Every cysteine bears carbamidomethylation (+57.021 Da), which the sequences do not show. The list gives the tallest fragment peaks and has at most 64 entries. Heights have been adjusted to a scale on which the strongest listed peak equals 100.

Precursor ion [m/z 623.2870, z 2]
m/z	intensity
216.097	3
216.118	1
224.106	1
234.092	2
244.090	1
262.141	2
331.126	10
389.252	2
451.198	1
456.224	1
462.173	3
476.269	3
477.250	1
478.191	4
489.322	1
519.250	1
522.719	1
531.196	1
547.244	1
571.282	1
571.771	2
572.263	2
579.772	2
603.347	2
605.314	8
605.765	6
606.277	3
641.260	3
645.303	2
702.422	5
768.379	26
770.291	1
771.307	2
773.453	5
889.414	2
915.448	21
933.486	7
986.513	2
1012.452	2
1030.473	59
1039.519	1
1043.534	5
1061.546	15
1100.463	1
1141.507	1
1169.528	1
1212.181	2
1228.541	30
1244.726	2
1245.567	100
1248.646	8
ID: SQDFYEK(hib)DK
Probability: 90%
Also possible: none
Formula: C55H80N12O21; Monoisotopic mass: 1244.5561 Da; Precursor error: +2.7 ppm; Backbone bonds with an ion: 7 of 8; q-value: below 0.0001; Protein: NADH dehydrogenase [ubiquinone] 1 alpha subcomplex assembly factor 2 (Ndufaf2, Q59J78); Position in protein: 102-110; Order not shown by the fragments: D8-K9
Identified fragments:
216.097 → b2
262.141 → y2
331.126 → b3
476.269 → y3
478.191 → b4
579.772 → y8(2+)
605.314 → y4
641.260 → b5
768.379 → y5
770.291 → b6
915.448 → y6
1012.452 → y7-H2O
1030.473 → y7
1141.507 → y8-NH3
1245.567 → precursor

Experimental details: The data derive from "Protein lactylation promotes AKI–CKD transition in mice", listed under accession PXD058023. organism=Mus musculus. Experimental condition: material: kidney. Digestion protease: trypsin. Mass spectrometer used: timsTOF Pro. Processing: isotope clusters collapsed and converted to charge 1; other peaks left as measured.